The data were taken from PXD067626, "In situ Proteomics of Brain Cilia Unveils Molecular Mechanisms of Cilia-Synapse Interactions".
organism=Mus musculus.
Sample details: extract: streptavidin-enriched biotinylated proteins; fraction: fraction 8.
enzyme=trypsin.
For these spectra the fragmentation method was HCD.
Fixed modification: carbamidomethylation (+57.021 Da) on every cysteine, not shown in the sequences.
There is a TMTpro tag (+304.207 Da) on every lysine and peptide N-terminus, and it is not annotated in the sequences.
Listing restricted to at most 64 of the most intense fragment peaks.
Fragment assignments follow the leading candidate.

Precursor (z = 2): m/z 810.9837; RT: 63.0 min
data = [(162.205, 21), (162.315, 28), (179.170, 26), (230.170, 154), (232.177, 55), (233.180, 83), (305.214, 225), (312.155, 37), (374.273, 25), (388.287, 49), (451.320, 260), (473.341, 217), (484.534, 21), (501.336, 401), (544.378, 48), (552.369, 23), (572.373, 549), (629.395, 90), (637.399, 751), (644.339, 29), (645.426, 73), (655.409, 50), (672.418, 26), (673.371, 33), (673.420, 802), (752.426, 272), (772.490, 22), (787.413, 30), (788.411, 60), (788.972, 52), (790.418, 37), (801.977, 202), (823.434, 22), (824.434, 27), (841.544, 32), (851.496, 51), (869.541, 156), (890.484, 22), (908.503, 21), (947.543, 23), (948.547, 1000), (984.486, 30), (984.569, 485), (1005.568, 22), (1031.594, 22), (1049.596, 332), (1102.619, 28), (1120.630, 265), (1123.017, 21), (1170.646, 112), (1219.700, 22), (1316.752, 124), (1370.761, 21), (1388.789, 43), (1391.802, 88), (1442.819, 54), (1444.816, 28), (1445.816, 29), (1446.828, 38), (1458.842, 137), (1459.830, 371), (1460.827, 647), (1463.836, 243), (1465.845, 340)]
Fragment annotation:
451.320 → y_1 +K
637.399 → y_2 +W
752.426 → y_3 +D
851.496 → y_4 +V
948.547 → y_5 +P
1049.596 → y_6 +T
1120.630 → y_7 +A
1219.700 → y_8 +V
501.336 → b_2 +PV
572.373 → b_3 +A
673.420 → b_4 +T
869.541 → b_6 +PV
984.569 → b_7 +D
1170.646 → b_8 +W
1031.594 → y_6-H2O
1102.619 → y_7-H2O
655.409 → b_4-H2O
374.273 → a_1
473.341 → a_2
544.378 → a_3
645.426 → a_4
841.544 → a_6
801.977 → parent-H2O²⁺
312.155 → int. PVD
305.214 → cleaved tag
Peptide call: PVATPVDWK [near certain, 99%]
PTMs: only the fixed ones
Elemental formula: C64[13C]14H123N13[15N]4O19
Error: -0.2 ppm
Explained intensity: 67%
Cleavages seen: 8 of 8
Observed mass: 1619.953 Da